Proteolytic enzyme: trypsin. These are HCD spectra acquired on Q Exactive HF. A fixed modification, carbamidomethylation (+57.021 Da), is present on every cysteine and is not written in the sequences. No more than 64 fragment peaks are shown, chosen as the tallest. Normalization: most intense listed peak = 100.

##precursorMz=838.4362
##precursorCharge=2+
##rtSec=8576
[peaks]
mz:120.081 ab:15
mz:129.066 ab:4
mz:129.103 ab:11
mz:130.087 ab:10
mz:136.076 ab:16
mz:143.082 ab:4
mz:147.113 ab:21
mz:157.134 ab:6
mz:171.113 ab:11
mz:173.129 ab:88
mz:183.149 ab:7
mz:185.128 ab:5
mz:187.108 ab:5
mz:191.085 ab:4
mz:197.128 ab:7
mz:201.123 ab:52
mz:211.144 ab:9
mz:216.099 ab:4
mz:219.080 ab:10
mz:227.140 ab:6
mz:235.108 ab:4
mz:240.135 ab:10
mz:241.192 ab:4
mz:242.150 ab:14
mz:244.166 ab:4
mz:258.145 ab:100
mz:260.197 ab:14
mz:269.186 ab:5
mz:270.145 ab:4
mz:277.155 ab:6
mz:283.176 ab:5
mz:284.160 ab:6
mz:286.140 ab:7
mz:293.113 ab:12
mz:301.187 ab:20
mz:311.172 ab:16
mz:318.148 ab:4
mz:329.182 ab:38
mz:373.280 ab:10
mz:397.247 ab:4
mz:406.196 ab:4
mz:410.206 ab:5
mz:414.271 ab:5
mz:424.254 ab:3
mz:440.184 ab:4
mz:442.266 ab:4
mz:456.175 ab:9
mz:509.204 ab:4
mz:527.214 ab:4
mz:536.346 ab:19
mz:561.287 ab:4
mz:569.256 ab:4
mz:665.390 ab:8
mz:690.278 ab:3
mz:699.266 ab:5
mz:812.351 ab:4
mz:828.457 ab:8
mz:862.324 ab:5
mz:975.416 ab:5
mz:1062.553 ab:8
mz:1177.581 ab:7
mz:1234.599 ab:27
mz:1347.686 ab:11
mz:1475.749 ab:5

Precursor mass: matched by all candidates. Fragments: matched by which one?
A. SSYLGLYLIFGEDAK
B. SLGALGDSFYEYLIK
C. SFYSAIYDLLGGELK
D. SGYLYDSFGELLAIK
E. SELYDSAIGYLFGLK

Best fit: B

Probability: 99%
Fragment assignments: 120.081 Imm-F; 129.066 int. GA; 129.103 y1-H2O; 130.087 y1-NH3; 136.076 Imm-Y; 147.113 y1; 157.134 int. AL-CO; 171.113 int. LG; 173.129 a2; 185.128 int. AL; 201.123 b2; 235.108 int. SF; 240.135 b3-H2O; 242.150 int. LGA; 258.145 b3; 260.197 y2; 277.155 int. YL; 286.140 int. LGD; 293.113 int. YE; 301.187 a4; 311.172 b4-H2O; 329.182 b4; 373.280 y3; 406.196 int. EYL; 414.271 a5; 424.254 b5-H2O; 440.184 int. FYE; 442.266 b5; 456.175 int. YEY; 527.214 int. SFYE; 536.346 y4; 665.390 y5; 828.457 y6; 1062.553 y8; 1177.581 y9; 1234.599 y10; 1347.686 y11; 1475.749 y13